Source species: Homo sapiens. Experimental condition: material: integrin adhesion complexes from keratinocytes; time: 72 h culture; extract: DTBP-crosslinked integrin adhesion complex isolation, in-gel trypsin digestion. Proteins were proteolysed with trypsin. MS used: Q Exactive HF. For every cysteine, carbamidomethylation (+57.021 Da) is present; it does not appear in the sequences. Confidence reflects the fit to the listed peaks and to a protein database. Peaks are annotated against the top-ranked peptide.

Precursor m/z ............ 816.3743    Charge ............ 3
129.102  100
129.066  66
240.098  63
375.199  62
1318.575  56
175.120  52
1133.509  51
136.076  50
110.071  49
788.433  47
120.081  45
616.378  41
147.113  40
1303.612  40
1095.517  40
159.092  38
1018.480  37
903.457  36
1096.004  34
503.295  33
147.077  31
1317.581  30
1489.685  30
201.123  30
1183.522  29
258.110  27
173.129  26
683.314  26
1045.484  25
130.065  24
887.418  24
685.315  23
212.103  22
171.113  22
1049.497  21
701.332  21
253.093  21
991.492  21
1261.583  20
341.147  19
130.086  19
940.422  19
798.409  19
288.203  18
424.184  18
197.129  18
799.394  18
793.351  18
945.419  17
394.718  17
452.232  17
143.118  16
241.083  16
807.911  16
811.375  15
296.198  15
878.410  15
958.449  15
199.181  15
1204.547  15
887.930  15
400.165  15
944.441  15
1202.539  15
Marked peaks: 147.11 y1 +K, 375.20 y4 +GGN, 503.30 y5 +K, 616.38 y6 +L, 788.43 y8 +GD, 394.72 y8++, 903.46 y9 +D, 452.23 y9++, 1018.48 y10 +D, 1133.51 y11 +D, 1303.61 y13 +GL, 1489.69 y14 +W, 887.42 y16++ +HF, 1095.52 y20++, 258.11 b2 +EQ, 129.10 y1-H2O, 130.09 y1-NH3, 878.41 y16-H2O++, 240.10 b2-H2O, 241.08 b2-NH3, 341.15 b3-H2O, 793.35 b7-H2O, 940.42 b8-H2O, 1183.52 b10-H2O, 143.12 int GL-CO, 171.11 int GL, 173.13 int TV-CO, 201.12 int TV, 253.09 int DH, 400.17 int DHF, 110.07 Imm-H, 120.08 Imm-F, 159.09 Imm-W
Call: EQTTVDHFWGLDDDGDLKGGNK
Reliability: almost certain
Formula: C105H155N29O39 | Calculated monoisotopic mass: 2446.1037 Da | Explained intensity: 59% | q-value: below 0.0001 | Protein match: SUN domain-containing protein 1 (SUN1, O94901) | Position in protein: 142-163